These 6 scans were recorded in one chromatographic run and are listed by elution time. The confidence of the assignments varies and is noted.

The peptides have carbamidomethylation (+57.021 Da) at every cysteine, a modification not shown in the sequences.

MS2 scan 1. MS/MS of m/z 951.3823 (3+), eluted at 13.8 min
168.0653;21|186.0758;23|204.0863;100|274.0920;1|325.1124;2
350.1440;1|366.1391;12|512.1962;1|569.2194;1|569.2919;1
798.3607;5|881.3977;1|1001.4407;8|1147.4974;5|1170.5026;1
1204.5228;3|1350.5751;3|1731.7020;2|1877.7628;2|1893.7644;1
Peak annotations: no assignments
First choice: unknown

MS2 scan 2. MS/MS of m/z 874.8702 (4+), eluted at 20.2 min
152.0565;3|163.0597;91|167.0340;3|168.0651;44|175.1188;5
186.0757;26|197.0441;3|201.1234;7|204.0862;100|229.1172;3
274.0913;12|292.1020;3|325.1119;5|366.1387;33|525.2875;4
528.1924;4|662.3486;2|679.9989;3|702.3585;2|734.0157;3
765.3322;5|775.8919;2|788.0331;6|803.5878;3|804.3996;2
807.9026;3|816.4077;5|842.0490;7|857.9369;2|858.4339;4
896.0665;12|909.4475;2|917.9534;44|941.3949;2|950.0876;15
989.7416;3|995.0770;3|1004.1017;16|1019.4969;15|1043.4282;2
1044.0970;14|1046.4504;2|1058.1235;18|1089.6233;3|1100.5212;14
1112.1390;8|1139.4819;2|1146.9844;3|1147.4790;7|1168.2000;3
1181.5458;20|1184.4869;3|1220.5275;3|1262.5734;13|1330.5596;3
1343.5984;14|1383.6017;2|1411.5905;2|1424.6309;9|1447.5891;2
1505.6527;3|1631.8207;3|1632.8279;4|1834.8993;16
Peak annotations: 175.1188 y1 +R | 525.2875 y4 +HNV | 662.3486 y5 +H | 702.3585 y13++ | 229.1172 b2 +DL | 201.1234 a2 | 168.0651 oxonium HexNAc-2H2O | 186.0757 oxonium HexNAc-H2O | 204.0862 oxonium HexNAc | 366.1387 oxonium HexHexNAc | 528.1924 oxonium Hex2HexNAc | 679.9989 Y2+++ | 734.0157 Y3+++ | 788.0331 Y4+++ | 816.4077 Y0++ | 842.0490 Y5+++ | 917.9534 Y1++ | 1019.4969 Y2++ | 1100.5212 Y3++ | 1181.5458 Y4++ | 1262.5734 Y5++ | 1631.8207 Y0 | 1834.8993 Y1 | 1632.8279 Y0 isotope
First choice: DLGPTLANSTHHNVR plus an N-glycan near 1865 Da; its composition is open (90%)

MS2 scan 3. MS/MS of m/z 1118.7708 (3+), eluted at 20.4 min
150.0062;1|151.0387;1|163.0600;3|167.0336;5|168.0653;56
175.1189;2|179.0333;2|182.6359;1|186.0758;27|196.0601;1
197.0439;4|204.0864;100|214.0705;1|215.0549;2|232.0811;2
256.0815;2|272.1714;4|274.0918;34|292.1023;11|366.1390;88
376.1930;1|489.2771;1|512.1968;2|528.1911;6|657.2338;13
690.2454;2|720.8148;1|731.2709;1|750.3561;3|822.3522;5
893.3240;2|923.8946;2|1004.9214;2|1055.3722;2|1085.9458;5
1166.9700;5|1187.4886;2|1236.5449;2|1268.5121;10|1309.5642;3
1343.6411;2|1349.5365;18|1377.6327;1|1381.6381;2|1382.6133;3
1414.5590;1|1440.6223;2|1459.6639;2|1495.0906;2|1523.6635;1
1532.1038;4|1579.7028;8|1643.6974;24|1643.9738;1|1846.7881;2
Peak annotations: 175.1189 y1 +R | 376.1930 y3 +NS | 489.2771 y4 +I | 750.3561 y6 +TC | 168.0653 oxonium HexNAc-2H2O | 186.0758 oxonium HexNAc-H2O | 204.0864 oxonium HexNAc | 274.0918 oxonium NeuAc-H2O | 292.1023 oxonium NeuAc | 366.1390 oxonium HexHexNAc | 528.1911 oxonium Hex2HexNAc | 657.2338 oxonium HexHexNAcNeuAc | 720.8148 Y0++ | 822.3522 Y1++ | 923.8946 Y2++ | 1004.9214 Y3++ | 1085.9458 Y4++ | 1166.9700 Y5++ | 1440.6223 Y0 | 1643.6974 Y1 | 1846.7881 Y2
First choice: M[Oxidation]DGASNVTCINSR, glycosylated (about 1914 Da of glycan, composition uncertain) (90%)

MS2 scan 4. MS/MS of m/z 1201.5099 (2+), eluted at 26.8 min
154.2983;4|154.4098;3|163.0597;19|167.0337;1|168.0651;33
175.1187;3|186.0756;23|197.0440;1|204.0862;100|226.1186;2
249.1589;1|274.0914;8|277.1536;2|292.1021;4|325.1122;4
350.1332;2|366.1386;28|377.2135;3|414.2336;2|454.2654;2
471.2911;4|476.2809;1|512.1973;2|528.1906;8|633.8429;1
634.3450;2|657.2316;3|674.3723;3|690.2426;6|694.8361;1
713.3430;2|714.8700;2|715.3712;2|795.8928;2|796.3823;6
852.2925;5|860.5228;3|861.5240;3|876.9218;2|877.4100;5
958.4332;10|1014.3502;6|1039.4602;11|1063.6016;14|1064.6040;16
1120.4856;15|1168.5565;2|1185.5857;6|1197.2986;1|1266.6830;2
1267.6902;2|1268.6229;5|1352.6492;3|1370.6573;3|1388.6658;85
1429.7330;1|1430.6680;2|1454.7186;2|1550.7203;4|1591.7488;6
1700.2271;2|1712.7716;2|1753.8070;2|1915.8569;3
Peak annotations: 175.1187 y1 +R | 377.2135 y3 +TT | 476.2809 y4 +V | 350.1332 b3 +GEY | 168.0651 oxonium HexNAc-2H2O | 186.0756 oxonium HexNAc-H2O | 204.0862 oxonium HexNAc | 366.1386 oxonium HexHexNAc | 528.1906 oxonium Hex2HexNAc | 694.8361 Y1++ | 796.3823 Y2++ | 877.4100 Y3++ | 958.4332 Y4++ | 1039.4602 Y5++ | 1185.5857 Y0 | 1388.6658 Y1 | 1591.7488 Y2 | 1753.8070 Y3 | 1915.8569 Y4 | 414.2336 int(VNVT)
First choice: GEYFVNVTTR plus an N-glycan near 1216 Da; its composition is open (90%)

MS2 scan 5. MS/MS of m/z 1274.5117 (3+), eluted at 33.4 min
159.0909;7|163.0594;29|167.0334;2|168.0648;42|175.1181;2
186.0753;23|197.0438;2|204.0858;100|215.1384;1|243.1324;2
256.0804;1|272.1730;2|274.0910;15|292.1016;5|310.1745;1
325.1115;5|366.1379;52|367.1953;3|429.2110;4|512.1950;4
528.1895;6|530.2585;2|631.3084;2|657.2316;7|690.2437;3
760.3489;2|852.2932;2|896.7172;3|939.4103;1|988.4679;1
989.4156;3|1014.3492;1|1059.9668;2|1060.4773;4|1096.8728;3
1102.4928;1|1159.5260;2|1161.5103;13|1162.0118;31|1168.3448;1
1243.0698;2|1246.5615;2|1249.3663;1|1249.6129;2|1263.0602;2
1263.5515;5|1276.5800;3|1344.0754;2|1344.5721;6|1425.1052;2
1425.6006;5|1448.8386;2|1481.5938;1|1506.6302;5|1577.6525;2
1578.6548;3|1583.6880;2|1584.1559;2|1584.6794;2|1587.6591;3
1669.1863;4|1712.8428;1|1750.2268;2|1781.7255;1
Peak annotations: 310.1745 y2 +YK | 367.1953 y3 +G | 530.2585 y4 +Y | 631.3084 y5 +T | 760.3489 y6 +E | 989.4156 y8 +ND | 1102.4928 y9 +L | 1159.5260 y10 +G | 1246.5615 y11 +S | 1577.6525 y14 +GNC | 243.1324 b2 +LE | 429.2110 b3 +W | 215.1384 a2 | 168.0648 oxonium HexNAc-2H2O | 186.0753 oxonium HexNAc-H2O | 204.0858 oxonium HexNAc | 366.1379 oxonium HexHexNAc | 528.1895 oxonium Hex2HexNAc | 1059.9668 Y0++ | 1161.5103 Y1++ | 1263.0602 Y2++ | 1344.0754 Y3++ | 1425.1052 Y4++ | 159.0909 imm W | 1060.4773 Y0++ isotope | 1162.0118 Y1++ isotope | 1344.5721 Y3++ isotope | 1425.6006 Y4++ isotope | 1578.6548 y14 isotope
First choice: LEWLGNCSGLNDETYGYK plus an N-glycan near 1703 Da; its composition is open (90%)

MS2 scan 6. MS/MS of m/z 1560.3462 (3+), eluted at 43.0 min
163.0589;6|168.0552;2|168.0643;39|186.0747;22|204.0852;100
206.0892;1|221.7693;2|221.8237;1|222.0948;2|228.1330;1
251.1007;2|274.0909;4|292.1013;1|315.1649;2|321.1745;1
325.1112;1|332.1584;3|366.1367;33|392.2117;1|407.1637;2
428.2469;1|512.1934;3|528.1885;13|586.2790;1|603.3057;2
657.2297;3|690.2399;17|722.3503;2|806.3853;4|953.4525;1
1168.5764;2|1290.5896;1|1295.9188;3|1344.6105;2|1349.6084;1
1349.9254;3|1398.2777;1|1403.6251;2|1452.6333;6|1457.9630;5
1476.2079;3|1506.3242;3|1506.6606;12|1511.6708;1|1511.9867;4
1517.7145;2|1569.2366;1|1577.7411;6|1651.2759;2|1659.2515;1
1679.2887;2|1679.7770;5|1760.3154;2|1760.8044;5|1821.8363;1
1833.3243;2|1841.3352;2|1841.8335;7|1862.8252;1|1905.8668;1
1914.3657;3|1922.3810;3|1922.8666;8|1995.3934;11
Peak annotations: 321.1745 y3 +SSK | 392.2117 y4 +A | 603.3057 y6 +PN | 251.1007 b2 +YS | 722.3503 b6 | 586.2790 y6-NH3 | 332.1584 b3-H2O | 168.0643 oxonium HexNAc-2H2O | 186.0747 oxonium HexNAc-H2O | 204.0852 oxonium HexNAc | 366.1367 oxonium HexHexNAc | 512.1934 oxonium HexHexNAcFuc | 528.1885 oxonium Hex2HexNAc | 1476.2079 Y1++ | 1577.7411 Y2++ | 228.1330 int(VQ) | 315.1649 int(SVQ) | 428.2469 int(SVQL)
First choice: YSVQLMSFVYNLSDTHLFPNASSK, glycosylated (about 1931 Da of glycan, composition uncertain) (90%)

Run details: Enzymatic digestion was performed using trypsin. Ions fragmented via HCD.